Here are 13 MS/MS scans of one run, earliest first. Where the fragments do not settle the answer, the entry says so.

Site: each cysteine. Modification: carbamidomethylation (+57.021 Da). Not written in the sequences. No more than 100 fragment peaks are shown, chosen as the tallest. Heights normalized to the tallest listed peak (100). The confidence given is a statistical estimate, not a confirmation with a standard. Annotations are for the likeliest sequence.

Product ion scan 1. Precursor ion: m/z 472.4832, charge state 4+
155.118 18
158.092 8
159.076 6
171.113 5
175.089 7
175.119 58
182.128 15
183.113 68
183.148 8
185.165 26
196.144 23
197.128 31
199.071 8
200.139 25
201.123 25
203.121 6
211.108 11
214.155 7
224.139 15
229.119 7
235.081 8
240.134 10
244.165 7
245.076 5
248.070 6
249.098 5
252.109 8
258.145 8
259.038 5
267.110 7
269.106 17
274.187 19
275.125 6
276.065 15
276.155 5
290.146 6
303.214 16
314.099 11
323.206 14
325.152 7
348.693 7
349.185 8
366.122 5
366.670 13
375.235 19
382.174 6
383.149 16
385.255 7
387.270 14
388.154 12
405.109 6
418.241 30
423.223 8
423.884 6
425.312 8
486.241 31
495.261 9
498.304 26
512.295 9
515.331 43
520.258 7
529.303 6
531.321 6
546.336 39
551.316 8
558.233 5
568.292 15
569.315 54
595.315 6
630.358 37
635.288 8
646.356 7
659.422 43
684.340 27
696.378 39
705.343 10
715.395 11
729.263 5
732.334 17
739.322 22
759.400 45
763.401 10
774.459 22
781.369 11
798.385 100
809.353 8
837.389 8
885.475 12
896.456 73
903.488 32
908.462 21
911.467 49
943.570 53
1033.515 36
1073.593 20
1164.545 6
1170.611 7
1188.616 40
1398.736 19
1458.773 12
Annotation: 175.119 = y1+ +R, 274.187 = y2+ +V, 387.270 = y3+ +L, 515.331 = y4+ +Q, 630.358 = y5+ +D, 759.400 = y6+ +E, 896.456 = y7+ +H, 1033.515 = y8+ +H, 1164.545 = y9+ +M, 158.092 = y1-NH3+, 498.304 = y4-NH3+, 224.139 = b2-H2O+, 323.206 = b3-H2O+, 568.292 = b5-H2O+, 705.343 = b6-H2O+, 214.155 = a2+, 383.149 = int(MNH)
Interpretation: QLVMNHMHHEDQLVR (firm)
Chemical formula: C79H127N27O23S2 | Calculated monoisotopic mass: 1885.9040 Da
Probable second peptide in the scan: DCEVINDGHTVR (3+, m/z 472.22): 276.065 = b2+, 375.235 = y3+, 405.109 = b3+, 512.295 = y4+, 569.315 = y5+, 684.340 = y6+, 798.385 = y7+, 911.467 = y8+

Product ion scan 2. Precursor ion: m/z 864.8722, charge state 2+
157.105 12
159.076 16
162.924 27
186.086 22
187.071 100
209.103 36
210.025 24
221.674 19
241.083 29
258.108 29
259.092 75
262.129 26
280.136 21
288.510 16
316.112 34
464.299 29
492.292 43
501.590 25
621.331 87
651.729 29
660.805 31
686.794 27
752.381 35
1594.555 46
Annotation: 209.103 = b2+ +HA, 280.136 = b3+ +A, 492.292 = b5+ +LV, 621.331 = b6+ +E, 752.381 = b7+ +M, 259.092 = y2-H2O+, 316.112 = y3-H2O+, 262.129 = b3-H2O+, 464.299 = a5+, 159.076 = int(EG-CO), 186.086 = int(GAG), 187.071 = int(EG), 258.108 = int(EQ)
Interpretation: HAALVEMEQEEGAGEE (good)
Chemical formula: C70H109N19O30S | Calculated monoisotopic mass: 1727.7308 Da

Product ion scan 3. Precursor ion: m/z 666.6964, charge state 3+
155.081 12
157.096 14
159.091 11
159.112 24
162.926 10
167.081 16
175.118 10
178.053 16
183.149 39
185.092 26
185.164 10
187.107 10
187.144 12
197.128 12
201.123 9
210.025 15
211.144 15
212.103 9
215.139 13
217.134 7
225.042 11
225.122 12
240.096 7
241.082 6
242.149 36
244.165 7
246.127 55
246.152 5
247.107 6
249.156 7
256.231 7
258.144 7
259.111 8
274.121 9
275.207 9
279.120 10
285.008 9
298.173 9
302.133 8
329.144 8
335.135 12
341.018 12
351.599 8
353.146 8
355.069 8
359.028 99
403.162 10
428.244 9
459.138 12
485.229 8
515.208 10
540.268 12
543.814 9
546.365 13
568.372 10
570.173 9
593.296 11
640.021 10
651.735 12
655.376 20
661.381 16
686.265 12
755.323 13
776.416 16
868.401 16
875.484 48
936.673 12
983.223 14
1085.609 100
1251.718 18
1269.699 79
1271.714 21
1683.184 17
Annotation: 275.207 = y2+ +KK, 546.365 = y5+ +LSA, 661.381 = y6+ +D, 776.416 = y7+ +D, 875.484 = y8+ +V, 1085.609 = y10+ +PL, 1269.699 = y12+ +PS, 242.149 = b2+ +IQ, 1251.718 = y12-H2O+, 225.122 = b2-NH3+, 298.173 = int(SPL), 302.133 = int(EAT), 329.144 = int(QEA), 540.268 = int(PLVDD)
Interpretation: IQEATSVPSPLVDDLSAKK (good)
Chemical formula: C87H148N22O31 | Calculated monoisotopic mass: 1997.0681 Da

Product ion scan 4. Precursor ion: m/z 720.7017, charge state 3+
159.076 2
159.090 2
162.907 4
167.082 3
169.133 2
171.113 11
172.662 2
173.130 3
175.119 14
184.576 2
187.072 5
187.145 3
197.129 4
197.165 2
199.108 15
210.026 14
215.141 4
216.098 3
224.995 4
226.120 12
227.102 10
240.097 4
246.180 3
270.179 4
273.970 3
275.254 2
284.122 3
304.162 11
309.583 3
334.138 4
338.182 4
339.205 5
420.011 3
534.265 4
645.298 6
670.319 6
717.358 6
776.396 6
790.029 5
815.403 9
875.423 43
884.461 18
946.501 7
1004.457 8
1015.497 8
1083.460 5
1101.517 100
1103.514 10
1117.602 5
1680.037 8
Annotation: 175.119 = y1+ +R, 304.162 = y2+ +E, 717.358 = y6+, 875.423 = y8+ +GT, 1004.457 = y9+ +E, 1101.517 = y10+ +P, 171.113 = b2+ +AV, 946.501 = b9+, 339.205 = b4-NH3+, 815.403 = b8-H2O+, 159.076 = int(GT), 187.072 = int(EG), 187.145 = int(TL-CO), 197.129 = int(TL-H2O), 199.108 = int(PE-CO), 215.141 = int(TL), 216.098 = int(TN), 227.102 = int(PE), 284.122 = int(PEG)
Interpretation: AVGKDNFTLIPEGTNGIEER (good)
Chemical formula: C93H150N26O33 | Calculated monoisotopic mass: 2159.0859 Da

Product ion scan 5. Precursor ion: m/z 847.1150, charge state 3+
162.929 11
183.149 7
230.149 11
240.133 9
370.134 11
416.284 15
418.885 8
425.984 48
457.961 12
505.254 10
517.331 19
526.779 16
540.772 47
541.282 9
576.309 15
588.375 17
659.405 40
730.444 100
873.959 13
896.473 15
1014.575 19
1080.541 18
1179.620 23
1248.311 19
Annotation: 416.284 = y4+, 517.331 = y5+ +T, 588.375 = y6+ +A, 659.405 = y7+ +A, 730.444 = y8+ +A, 230.149 = b2+ +TK, 505.254 = b10++, 1080.541 = b11+ +A, 540.772 = b11++, 1179.620 = b12+ +V
Interpretation: TKEQASHLGGAVMSGAGNIAAATGLVK (good)
Chemical formula: C107H183N33O36S | Calculated monoisotopic mass: 2538.3224 Da

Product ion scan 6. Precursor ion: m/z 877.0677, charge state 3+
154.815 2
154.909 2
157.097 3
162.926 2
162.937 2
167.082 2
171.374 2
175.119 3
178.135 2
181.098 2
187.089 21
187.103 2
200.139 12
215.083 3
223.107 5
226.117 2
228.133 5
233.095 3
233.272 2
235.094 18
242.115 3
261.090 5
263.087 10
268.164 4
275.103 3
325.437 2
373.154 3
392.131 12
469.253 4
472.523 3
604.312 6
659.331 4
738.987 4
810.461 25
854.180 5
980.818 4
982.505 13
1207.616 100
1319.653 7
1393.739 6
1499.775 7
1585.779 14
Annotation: 175.119 = y1+ +R, 469.253 = y3+ +FF, 810.461 = y6+ +KVN, 982.505 = y8+ +GD, 1207.616 = y10+ +PQ, 604.312 = y10++, 1585.779 = y13+ +SYQ, 263.087 = b2+ +MM, 392.131 = b3+ +E, 659.331 = y11-H2O++, 235.094 = a2+, 215.083 = int(TM-H2O), 226.117 = int(QP), 233.095 = int(TM), 261.090 = int(ME)
Interpretation: MMEYGTTMVSYQPQGDKVNFFR (good)
Chemical formula: C116H173N29O35S3 | Calculated monoisotopic mass: 2628.1811 Da

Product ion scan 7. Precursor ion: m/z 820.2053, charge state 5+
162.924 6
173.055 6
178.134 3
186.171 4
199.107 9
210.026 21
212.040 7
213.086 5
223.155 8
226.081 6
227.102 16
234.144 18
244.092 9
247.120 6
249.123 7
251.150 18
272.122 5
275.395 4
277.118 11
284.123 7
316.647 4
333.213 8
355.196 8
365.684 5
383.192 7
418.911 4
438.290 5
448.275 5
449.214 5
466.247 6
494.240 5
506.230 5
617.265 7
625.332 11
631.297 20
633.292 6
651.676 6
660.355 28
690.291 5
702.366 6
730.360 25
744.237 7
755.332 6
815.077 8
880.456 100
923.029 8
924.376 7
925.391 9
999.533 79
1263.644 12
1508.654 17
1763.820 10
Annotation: 234.144 = y2+ +SK, 333.213 = y3+ +V, 923.029 = y16++, 251.150 = b2+ +HI, 494.240 = b5+ +DGA, 631.297 = b6+ +H, 730.360 = b7+ +V, 365.684 = b7++, 633.292 = b11++, 690.291 = b12++ +N, 1508.654 = b13+ +E, 223.155 = a2+, 702.366 = a7+, 244.092 = int(DGA), 272.122 = int(VGD)
Interpretation: HIDGAHVYENENEVGDGVDAMINQGVVKREDLFIVSK (good)
Chemical formula: C177H278N50O60S | Calculated monoisotopic mass: 4095.9960 Da

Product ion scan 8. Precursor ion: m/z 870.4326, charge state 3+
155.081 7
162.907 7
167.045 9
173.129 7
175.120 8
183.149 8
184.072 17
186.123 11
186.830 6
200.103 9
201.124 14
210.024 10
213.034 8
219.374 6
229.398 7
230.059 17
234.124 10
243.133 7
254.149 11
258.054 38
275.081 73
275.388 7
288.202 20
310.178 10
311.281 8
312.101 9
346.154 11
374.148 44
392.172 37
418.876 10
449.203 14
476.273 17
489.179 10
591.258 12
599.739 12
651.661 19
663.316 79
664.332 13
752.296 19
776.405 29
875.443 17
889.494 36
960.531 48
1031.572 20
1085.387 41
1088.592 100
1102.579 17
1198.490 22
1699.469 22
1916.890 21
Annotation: 175.120 = y1+ +R, 392.172 = y3+ +GC, 663.316 = y6+ +TAV, 776.405 = y7+ +I, 889.494 = y8+ +L, 960.531 = y9+ +A, 1031.572 = y10+ +A, 1088.592 = y11+ +G, 275.081 = b2+ +CN, 374.148 = b3+ +V, 258.054 = b2-NH3+, 346.154 = a3+, 173.129 = int(LS-CO), 186.123 = int(GK), 200.103 = int(GAA), 201.124 = int(LS)
Interpretation: CNVNFLLSEDGSGKGAALITAVGCR (good)
Chemical formula: C109H181N33O37S2 | Calculated monoisotopic mass: 2608.2738 Da

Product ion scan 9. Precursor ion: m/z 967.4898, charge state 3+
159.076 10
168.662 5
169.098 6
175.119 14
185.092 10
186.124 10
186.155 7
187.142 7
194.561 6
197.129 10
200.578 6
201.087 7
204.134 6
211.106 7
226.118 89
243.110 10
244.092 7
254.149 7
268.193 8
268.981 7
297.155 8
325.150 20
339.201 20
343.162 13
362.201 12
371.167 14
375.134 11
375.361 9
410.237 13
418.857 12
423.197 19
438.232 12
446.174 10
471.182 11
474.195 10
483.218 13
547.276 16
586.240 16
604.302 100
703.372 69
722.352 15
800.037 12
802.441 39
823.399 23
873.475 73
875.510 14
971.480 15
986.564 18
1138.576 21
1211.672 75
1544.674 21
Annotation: 204.134 = y2+ +GK, 362.201 = y4+ +SA, 547.276 = y6+ +GQ, 604.302 = y7+ +G, 703.372 = y8+ +V, 802.441 = y9+ +V, 873.475 = y10+ +A, 986.564 = y11+ +I, 1211.672 = y13+ +PQ, 375.134 = b3+ +MQD, 446.174 = b4+ +A, 186.124 = y2-H2O+, 159.076 = int(SA), 226.118 = int(PQ), 243.110 = int(QN), 244.092 = int(QD), 339.201 = int(LPQ), 343.162 = int(NLD), 371.167 = int(GQNA), 410.237 = int(PQIA)
Interpretation: MQDAFSAIGQNANLDLPQIAVVGGQSAGK (good)
Chemical formula: C124H202N36O42S | Calculated monoisotopic mass: 2899.4498 Da

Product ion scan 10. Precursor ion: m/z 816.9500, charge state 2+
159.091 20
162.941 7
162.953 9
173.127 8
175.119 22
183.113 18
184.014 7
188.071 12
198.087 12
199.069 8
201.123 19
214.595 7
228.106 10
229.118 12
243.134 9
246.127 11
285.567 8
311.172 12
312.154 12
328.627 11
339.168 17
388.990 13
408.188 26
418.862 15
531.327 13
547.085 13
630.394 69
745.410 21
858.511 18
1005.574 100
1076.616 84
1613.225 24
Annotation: 175.119 = y1+ +R, 531.327 = y5+, 630.394 = y6+ +V, 745.410 = y7+ +D, 858.511 = y8+ +I, 1005.574 = y9+ +F, 1076.616 = y10+ +A, 229.118 = b2+ +EV, 339.168 = b3-H2O+, 201.123 = a2+
Interpretation: EVQSLAFIDVVSGLR (firm)
Chemical formula: C73H121N19O23 | Calculated monoisotopic mass: 1631.8883 Da

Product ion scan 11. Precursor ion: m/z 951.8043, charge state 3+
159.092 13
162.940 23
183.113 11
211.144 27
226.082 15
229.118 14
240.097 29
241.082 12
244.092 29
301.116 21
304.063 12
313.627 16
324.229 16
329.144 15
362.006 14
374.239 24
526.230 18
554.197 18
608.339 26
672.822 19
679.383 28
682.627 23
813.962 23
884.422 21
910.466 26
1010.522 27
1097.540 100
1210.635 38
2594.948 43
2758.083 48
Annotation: 374.239 = y4+, 608.339 = y6+ +SF, 679.383 = y7+ +A, 1010.522 = y10+ +TTE, 1097.540 = y11+ +S, 1210.635 = y12+ +I, 301.116 = int(NEG), 329.144 = int(AEQ)
Interpretation: VAEQMEVGMVGVNEGLISTTEASFGGIK (tentative)

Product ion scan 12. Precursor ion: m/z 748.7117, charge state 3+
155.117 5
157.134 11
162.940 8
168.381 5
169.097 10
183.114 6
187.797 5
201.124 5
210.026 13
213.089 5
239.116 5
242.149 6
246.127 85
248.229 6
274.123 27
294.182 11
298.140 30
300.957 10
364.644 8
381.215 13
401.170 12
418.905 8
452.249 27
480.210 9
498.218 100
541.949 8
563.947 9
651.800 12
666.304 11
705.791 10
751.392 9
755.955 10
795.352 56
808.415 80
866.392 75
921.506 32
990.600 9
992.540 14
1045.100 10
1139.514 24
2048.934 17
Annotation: 294.182 = y2+ +FK, 381.215 = y3+ +S, 452.249 = y4+ +A, 751.392 = y7+ +AVE, 808.415 = y8+ +G, 921.506 = y9+ +I, 992.540 = y10+ +A, 274.123 = b2+ +CL, 1139.514 = b11+, 246.127 = a2+, 242.149 = int(AIG), 298.140 = int(PAE), 401.170 = int(PSTD), 498.218 = int(PPSTD)
Interpretation: CLPPSTDPAEAIAIGAVEASFK (good)
Chemical formula: C99H158N24O33S | Calculated monoisotopic mass: 2243.1144 Da

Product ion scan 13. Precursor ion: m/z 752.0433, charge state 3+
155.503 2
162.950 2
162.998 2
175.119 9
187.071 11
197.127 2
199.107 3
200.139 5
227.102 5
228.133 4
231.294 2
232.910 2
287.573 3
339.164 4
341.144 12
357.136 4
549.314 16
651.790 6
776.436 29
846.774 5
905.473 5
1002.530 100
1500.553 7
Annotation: 175.119 = y1+ +R, 549.314 = y4+ +FNL, 776.436 = y6+ +NI, 905.473 = y7+ +E, 1002.530 = y8+ +P, 357.136 = b4-H2O+, 187.071 = int(EG), 199.107 = int(PE-CO), 200.139 = int(VQ-CO), 227.102 = int(PE), 228.133 = int(VQ), 341.144 = int(PEN)
Interpretation: GSTEGLGEVQFFPENIFNLR (good)
Chemical formula: C102H152N26O32 | Calculated monoisotopic mass: 2253.1066 Da

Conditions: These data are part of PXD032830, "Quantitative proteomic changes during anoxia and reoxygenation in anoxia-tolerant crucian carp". The study asks how the proteome of the anoxia-tolerant crucian carp responds to anoxia and reoxygenation. Brain, heart and liver from fish kept in normoxia, five days of anoxia, or five days of anoxia plus one day of reoxygenation (six fish per group) were analysed by label-free proteomics. Conditions of this sample: organism: Carassius carassius. Digestion of the proteins employed trypsin. The data come from Q Exactive.